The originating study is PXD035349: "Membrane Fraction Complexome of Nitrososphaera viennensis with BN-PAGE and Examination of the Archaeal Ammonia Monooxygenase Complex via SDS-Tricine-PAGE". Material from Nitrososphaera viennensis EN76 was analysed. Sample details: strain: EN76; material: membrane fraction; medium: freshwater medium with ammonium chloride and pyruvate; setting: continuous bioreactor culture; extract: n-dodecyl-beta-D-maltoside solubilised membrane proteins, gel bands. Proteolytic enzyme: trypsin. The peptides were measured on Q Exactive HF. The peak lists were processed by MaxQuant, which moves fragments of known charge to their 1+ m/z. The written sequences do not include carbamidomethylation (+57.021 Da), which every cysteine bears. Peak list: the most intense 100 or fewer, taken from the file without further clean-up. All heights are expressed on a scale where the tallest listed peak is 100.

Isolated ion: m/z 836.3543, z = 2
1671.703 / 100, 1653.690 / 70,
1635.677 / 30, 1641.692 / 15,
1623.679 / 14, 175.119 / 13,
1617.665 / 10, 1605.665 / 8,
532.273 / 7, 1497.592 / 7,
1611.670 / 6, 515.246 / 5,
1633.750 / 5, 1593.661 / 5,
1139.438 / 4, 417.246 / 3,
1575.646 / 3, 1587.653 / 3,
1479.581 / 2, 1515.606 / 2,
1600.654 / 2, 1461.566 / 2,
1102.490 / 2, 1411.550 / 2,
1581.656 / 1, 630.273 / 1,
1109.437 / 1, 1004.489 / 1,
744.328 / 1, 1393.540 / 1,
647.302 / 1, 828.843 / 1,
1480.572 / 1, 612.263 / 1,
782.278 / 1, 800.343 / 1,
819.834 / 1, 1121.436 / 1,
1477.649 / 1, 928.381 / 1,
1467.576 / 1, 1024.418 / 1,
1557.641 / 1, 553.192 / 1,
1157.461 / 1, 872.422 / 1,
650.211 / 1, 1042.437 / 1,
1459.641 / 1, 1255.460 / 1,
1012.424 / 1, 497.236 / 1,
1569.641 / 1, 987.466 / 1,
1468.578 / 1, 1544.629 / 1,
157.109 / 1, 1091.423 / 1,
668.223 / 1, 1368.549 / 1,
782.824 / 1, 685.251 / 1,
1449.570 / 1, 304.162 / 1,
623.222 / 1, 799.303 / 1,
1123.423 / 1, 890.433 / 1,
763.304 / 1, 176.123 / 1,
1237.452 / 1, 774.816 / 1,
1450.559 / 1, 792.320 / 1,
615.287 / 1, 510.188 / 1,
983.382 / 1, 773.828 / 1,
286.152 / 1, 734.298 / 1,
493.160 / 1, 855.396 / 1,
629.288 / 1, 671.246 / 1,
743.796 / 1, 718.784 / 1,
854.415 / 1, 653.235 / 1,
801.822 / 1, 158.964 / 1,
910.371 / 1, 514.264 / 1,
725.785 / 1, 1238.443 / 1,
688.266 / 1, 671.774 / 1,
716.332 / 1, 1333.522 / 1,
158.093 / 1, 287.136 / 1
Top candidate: KGGSGGGGGESRDDIER with a calcium ion in place of two protons (+37.947 Da) (unlocalised)
P(correct): 0.40
Also possible: something unlisted (prob. 0.60)
Assignments: 157.109 = y1-18, 158.093 = y1-17, 175.119 = y1, 176.123 = y1+i, 286.152 = y2-18, 287.136 = y2-17, 304.162 = y2, 417.246 = y3, 553.192 = y4-17, 615.287 = b9, 668.223 = y5-17, 671.774 = y13^2, 685.251 = y5, 716.332 = a10, 743.796 = y15^2, 744.328 = b10, 763.304 = y16-18^2, 910.371 = y7-18, 928.381 = y7, 987.466 = b12, 1102.490 = b13, 1237.452 = b14-18, 1255.460 = b14, 1368.549 = b15, 1411.550 = y14-18, 1479.581 = b16-18, 1480.572 = b16-18+i, 1497.592 = b16, 1671.703 = precursor